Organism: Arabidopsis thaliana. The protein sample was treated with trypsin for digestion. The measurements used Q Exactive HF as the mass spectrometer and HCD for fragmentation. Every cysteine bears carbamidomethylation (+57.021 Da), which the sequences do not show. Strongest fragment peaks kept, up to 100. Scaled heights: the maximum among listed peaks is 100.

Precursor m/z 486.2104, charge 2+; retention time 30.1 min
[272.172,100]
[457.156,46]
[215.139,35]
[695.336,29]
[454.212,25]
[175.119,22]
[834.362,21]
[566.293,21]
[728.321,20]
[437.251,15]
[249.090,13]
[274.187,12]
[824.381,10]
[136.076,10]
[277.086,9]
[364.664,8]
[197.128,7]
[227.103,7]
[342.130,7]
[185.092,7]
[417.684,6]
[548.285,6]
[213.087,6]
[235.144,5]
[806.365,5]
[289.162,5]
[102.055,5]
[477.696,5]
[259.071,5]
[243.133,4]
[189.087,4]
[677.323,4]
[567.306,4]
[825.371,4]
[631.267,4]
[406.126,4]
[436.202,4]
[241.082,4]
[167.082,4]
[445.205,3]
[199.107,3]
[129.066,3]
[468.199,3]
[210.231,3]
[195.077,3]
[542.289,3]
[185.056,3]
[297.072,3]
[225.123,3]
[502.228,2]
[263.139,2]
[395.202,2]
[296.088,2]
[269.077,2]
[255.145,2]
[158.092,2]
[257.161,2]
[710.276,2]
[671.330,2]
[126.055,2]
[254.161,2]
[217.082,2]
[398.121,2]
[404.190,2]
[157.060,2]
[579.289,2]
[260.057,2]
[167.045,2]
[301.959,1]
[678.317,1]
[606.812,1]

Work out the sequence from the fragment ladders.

With m/z 486.2104 and charge 2+, the precursor has a neutral mass of 970.406 Da.

Stepping through the y ions from the C-terminus, beginning from water plus a proton (19.018):
y1 175.119: +156.101 = R
y2 274.187: +99.068 = V
y3 437.251: +163.064 = Y
y4 566.293: +129.042 = E
y5 695.336: +129.043 = E
y6 824.381: +129.045 = E
MH+ - last y ion: 147.03 = M(+15.99)

In the b series, reading runs from the N-terminus and begins at a proton (1.007):
b2 277.086: +276.079 = maybe E + M(+15.99); order not shown
b3 406.126: +129.040 = E

We match the spectrum to M[+15.9949]EEEYVR, calculated mass 970.407 Da.

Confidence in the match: confident
Fragment assignments: 102.055 is imm(E); 136.076 is imm(Y); 158.092 is y1-NH3; 175.119 is y1; 213.087 is b2-CH4SO; 249.090 is a2; 257.161 is y2-NH3; 259.071 is b2-H2O; 274.187 is y2; 277.086 is b2; 342.130 is b3-CH4SO; 406.126 is b3; 437.251 is y3; 454.212 is p-CH4SO^2+; 477.696 is p-NH3^2+; 548.285 is y4-H2O; 566.293 is y4; 677.323 is y5-H2O; 695.336 is y5; 806.365 is y6-H2O; 824.381 is y6